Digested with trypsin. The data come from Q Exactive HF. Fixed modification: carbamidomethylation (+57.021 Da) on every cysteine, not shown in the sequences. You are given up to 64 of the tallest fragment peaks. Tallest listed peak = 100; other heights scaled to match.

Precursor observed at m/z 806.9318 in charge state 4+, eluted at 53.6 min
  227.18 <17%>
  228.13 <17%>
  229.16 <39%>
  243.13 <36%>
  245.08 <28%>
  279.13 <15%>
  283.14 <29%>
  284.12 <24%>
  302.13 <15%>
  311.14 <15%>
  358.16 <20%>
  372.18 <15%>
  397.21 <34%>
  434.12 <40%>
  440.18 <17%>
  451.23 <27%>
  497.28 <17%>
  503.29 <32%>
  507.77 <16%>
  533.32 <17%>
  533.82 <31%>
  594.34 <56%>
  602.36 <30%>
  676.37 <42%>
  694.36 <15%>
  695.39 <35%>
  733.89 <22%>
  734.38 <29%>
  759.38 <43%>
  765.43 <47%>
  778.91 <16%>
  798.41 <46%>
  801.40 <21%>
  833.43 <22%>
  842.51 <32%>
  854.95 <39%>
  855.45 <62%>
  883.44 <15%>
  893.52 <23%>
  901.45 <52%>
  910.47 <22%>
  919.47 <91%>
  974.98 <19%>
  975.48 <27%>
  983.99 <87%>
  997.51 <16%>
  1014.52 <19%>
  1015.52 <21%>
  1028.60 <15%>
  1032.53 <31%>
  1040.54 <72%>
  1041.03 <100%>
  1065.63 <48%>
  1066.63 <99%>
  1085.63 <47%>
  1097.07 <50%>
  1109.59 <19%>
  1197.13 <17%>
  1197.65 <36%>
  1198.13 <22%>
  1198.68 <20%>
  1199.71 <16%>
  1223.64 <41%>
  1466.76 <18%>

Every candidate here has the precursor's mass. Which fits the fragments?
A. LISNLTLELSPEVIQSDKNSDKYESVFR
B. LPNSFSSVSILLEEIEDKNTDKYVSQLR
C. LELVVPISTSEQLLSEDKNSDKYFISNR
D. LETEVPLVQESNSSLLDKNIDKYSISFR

B = LPNSFSSVSILLEEIEDKNTDKYVSQLR. Matched b and y ions by option: 1 for A, 16 for B, 1 for C and 2 for D.

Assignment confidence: 0.99
Marked peaks: 227.18 int(IL), 243.13 int(LE), 245.08 int(ED), 358.16 int(IED), 372.18 int(LEE), 503.29 y4, 602.36 y5, 676.37 y11++, 733.89 y12++, 734.38 y12++ 13C, 765.43 y6, 798.41 y13++, 854.95 y14++, 855.45 y14++ 13C, 893.52 y7, 901.45 b9-H2O, 910.47 y15-H2O++, 974.98 y16-H2O++, 975.48 y16-NH3++, 983.99 y16++, 1014.52 b10-H2O, 1015.52 b10-NH3, 1032.53 b10, 1040.54 y17++, 1041.03 y17++ 13C, 1097.07 y18++, 1109.59 y9, 1197.13 y20++, 1223.64 y10, 1466.76 y12